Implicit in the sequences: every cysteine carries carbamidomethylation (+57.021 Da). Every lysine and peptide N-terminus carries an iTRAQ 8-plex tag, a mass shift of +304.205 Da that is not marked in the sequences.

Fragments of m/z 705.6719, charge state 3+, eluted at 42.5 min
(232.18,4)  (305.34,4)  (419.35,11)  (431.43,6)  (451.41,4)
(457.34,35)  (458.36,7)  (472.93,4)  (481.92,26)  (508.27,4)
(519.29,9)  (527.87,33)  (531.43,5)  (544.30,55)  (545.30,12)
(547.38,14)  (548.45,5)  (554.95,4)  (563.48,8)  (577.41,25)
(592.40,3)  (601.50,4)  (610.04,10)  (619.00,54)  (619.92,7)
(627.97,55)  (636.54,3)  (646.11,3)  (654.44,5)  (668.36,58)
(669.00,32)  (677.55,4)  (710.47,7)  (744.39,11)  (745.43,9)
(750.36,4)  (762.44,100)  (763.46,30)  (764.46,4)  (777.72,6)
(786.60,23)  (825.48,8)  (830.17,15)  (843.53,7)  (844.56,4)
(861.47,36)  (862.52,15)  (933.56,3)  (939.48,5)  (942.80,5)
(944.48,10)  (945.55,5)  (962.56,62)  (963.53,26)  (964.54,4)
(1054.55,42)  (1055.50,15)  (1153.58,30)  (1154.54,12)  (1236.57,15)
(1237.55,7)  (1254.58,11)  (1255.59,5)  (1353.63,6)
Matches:
#1 NQYDNDVTVW[+31.9898]SPQGR - 90%
Theoretical neutral mass: 2113.9972 Da
Matched intensity: 88%
Bond coverage: 12 of 14
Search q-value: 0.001
Protein match: Proteasome subunit alpha type-1 (Psma1, P18420)
Location: 4-18
Marked peaks:
mz,ion
232.18,y2
419.35,b1
431.43,y7²⁺
457.34,y4
458.36,y4+i
472.93,y8-H2O²⁺
481.92,y8²⁺
519.29,a2
527.87,b6²⁺
531.43,y9²⁺
544.30,y5
545.30,y5+i
547.38,b2
548.45,b2+i
577.41,b7²⁺
619.00,b8-H2O²⁺
627.97,b8²⁺
646.11,y11²⁺
668.36,b9-H2O²⁺
677.55,b9²⁺
710.47,b3
744.39,y6-H2O
762.44,y6
763.46,y6+i
786.60,b10²⁺
825.48,b4
830.17,b11²⁺
843.53,y7-H2O
844.56,y7-H2O+i
861.47,y7
862.52,y7+i
933.56,b13-H2O²⁺
939.48,b5
944.48,y8-H2O
962.56,y8
963.53,y8+i
1054.55,b6
1055.50,b6+i
1153.58,b7
1154.54,b7+i
1236.57,b8-H2O
1237.55,b8-H2O+i
1254.58,b8
1255.59,b8+i
1353.63,b9

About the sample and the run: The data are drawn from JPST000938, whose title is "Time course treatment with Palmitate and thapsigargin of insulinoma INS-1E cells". The sample was sourced from Rattus rattus. The protein sample was treated with trypsin for digestion. Which instrument and fragmentation? LTQ Orbitrap Velos and CID. The fragment scans are low resolution (about ±0.5 m/z).